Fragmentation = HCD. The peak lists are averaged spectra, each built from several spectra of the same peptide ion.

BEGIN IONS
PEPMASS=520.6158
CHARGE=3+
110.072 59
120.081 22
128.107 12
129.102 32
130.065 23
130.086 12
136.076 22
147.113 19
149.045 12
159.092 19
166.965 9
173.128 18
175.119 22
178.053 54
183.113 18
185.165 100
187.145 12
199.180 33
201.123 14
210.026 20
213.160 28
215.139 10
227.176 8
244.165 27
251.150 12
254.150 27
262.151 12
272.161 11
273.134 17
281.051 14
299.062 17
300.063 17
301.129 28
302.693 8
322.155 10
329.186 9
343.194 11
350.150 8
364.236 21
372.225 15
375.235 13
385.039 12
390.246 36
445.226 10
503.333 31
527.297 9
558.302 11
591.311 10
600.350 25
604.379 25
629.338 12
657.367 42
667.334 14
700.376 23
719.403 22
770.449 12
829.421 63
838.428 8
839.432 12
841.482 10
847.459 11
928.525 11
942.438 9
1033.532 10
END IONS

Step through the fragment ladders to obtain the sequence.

Converting the precursor at m/z 520.6158 (3+) to neutral mass gives 1558.826 Da.

y ions, from the C-terminus, starting at water plus a proton (19.018):
y1 147.113: +128.095 = K
y3 390.246: +243.133 = a gap that could be D + K, or R + S
y4 503.333: +113.087 = L/I
y5 604.379: +101.046 = T
y6 719.403: +115.024 = D
y7 847.459: +128.056 = Q
y8 1033.532: +186.073 = W
Beyond the last y ion, up to the whole peptide (MH+): 526.30 = a gap (residues unknown)

Beginning at a proton (1.007), read the b ions from the N-terminus:
b2 227.176: +226.169 = possibly L/I + L/I
b3 364.236: +137.060 = H
b4 527.297: +163.061 = Y

These singly charged ions give only part of the sequence: [226.169 Da]HYWQDTL[243.133 Da]K. Leu and Ile weigh the same, so both are written L.

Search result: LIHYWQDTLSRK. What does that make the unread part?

226.169 Da is LI, whose residues add up to 226.168.
243.133 Da is SR, whose residues add up to 243.133.
The peptide's calculated mass is 1558.826 Da.

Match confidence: secure, 99%
Peak identities:
110.072: immonium H
390.246: y3+
199.180: a2+
129.102: y1-H2O+
503.333: y4+
604.379: y5+
719.403: y6+
136.076: immonium Y
364.236: b3+
147.113: y1+
159.092: immonium W
667.334: y10++
130.086: y1-NH3+
847.459: y7+
1033.532: y8+
445.226: y10+++
527.297: b4+
302.693: y5++
227.176: b2+